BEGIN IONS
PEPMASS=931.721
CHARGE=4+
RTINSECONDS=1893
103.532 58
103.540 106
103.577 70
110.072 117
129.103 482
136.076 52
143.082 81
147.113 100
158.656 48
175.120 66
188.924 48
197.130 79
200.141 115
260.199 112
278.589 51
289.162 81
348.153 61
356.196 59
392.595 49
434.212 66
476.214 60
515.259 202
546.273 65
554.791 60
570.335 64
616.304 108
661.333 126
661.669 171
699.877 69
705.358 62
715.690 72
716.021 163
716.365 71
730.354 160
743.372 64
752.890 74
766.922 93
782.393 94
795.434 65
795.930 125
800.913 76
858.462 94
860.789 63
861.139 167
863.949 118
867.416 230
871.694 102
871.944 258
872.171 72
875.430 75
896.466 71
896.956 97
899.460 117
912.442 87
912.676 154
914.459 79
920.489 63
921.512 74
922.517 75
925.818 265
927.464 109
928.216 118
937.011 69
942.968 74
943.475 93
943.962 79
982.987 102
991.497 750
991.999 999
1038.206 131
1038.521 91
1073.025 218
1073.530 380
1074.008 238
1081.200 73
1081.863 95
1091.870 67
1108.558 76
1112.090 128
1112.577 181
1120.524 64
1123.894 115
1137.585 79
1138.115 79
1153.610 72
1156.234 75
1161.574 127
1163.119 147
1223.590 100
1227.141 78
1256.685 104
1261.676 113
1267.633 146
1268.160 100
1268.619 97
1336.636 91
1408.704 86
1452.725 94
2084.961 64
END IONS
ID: AAVNEQTYKDFLAKYPSYQVALDQLHNTPENR
Certainty: confident
Calculated mass: 3722.8329 Da
Matched intensity: 45%
Bond coverage: 16 of 31
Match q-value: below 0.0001
Measured neutral mass: 3722.855 Da
Residues the ladder does not order: E5-D10, F11-K14, Y18-L22, Q24-L25, P29-E30
Fragment matches:
imm(H) 110.07
imm(Y) 136.08
b2 143.08
y1 175.12
y2 289.16
b4 356.20
y7++ 434.21
int(PSYQ) 476.21
y4 515.26
y9-NH3++ 546.27
y9++ 554.79
y5 616.30
y17+++ 661.33
y17+++ isotope 661.67
y18+++ 715.69
y18+++ isotope 716.02
y6 730.35
y7 867.42
b15++ 871.94
y15++ 899.46
b16++ 920.49
precursor-NH3++++ 927.46
y16++ 942.97
y16++ isotope 943.48
y17-NH3++ 982.99
y17++ 991.50
y17++ isotope 992.00
y18++ 1073.03
y18++ isotope 1073.53
y9 1108.56
b10 1120.52
y29+++ 1161.57
y10 1223.59

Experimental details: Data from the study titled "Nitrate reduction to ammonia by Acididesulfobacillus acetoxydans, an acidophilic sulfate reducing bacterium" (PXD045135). Material from Acididesulfobacillus acetoxydans was analysed. The peptides result from digestion with trypsin. MS/MS on Orbitrap Exploris 480, fragmentation by HCD.